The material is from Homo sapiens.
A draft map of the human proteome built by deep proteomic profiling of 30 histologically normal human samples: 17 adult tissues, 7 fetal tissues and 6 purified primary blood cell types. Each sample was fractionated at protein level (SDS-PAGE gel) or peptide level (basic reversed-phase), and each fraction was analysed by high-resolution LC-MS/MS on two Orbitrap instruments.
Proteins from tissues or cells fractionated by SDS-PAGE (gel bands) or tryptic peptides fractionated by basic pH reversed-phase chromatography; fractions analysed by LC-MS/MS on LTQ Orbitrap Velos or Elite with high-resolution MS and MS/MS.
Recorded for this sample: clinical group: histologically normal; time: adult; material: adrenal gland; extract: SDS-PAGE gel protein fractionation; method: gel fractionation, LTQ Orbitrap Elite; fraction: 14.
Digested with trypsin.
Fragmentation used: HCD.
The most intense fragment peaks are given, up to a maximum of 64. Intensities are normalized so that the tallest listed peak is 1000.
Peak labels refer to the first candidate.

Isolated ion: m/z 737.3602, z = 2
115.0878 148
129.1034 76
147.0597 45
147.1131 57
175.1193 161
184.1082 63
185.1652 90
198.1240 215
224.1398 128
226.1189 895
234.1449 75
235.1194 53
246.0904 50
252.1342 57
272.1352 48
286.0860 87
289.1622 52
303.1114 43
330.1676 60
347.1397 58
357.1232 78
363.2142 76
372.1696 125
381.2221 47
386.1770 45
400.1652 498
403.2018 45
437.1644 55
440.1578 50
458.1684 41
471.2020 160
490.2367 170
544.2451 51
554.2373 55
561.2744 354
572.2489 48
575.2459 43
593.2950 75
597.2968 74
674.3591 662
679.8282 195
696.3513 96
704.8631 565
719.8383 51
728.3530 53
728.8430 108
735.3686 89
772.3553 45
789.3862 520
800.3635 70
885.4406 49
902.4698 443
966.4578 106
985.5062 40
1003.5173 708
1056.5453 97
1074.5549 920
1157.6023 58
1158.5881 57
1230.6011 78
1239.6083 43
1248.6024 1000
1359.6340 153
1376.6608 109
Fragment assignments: 175.1193 -> y1, 289.1622 -> y2, 403.2018 -> y3, 490.2367 -> y4, 561.2744 -> y5, 674.3591 -> y6, 789.3862 -> y7, 902.4698 -> y8, 1003.5173 -> y9, 1074.5549 -> y10, 400.1652 -> b3, 471.2020 -> b4, 572.2489 -> b5, 800.3635 -> b7, 272.1352 -> y2-NH3, 386.1770 -> y3-NH3, 544.2451 -> y5-NH3, 772.3553 -> y7-NH3, 885.4406 -> y8-NH3, 985.5062 -> y9-H2O, 1056.5453 -> y10-H2O, 554.2373 -> b5-H2O, 372.1696 -> a3, 728.3530 -> precursor-H2O++, 728.8430 -> precursor-NH3++, 330.1676 -> int TLD
Call: [Carbamyl]-PQMATLDIASNNR, confident, 99%
Precursor mass error: +1.1 ppm
Share of listed intensity explained: 51%
Backbone bonds with an ion: 10 of 12
Source protein: Steroid 17-alpha-hydroxylase/17,20 lyase (CYP17A1, P05093)
Residues: 97-109
Taxon: Homo sapiens
Observed mass: 1472.706 Da